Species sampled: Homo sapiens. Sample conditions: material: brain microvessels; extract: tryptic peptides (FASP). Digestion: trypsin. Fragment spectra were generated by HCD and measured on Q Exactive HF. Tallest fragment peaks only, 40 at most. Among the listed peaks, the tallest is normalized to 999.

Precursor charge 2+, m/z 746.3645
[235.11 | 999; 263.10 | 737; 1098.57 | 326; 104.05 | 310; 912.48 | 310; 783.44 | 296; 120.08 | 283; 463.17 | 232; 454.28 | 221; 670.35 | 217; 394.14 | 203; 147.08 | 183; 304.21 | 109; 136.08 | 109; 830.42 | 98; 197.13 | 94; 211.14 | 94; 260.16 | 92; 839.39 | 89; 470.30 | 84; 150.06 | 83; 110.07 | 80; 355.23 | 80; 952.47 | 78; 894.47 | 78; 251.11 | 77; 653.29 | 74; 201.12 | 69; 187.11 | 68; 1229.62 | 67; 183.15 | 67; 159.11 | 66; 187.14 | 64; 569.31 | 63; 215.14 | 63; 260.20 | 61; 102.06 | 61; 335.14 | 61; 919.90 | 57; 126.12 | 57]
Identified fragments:
260.20	y(2)+
454.28	y(4)+
569.31	y(5)+
670.35	y(6)+
783.44	y(7)+
912.48	y(8)+
1098.57	y(10)+
1229.62	y(11)+
263.10	b(2)+
394.14	b(3)+
894.47	y(8)-H2O+
463.17	b(4)-H2O+
235.11	a(2)+
159.11	int(SV-CO)
187.11	int(SV)
187.14	int(LT-CO)
197.13	int(LT-H2O)
215.14	int(LT)
102.06	imm. E
104.05	imm. M
110.07	imm. H
120.08	imm. F
Best hit: DFMSVELTDGHIK, probability 99%
Chemical formula: C65H102N16O22S
Theoretical neutral mass: 1490.7075 Da
Share of listed intensity explained: 76%
Source protein: Laminin subunit alpha-2 (LAMA2, P24043)
Protein positions: 2387-2399
Residues the ladder does not order: D1-F2, S4-V5, G10-H11, I12-K13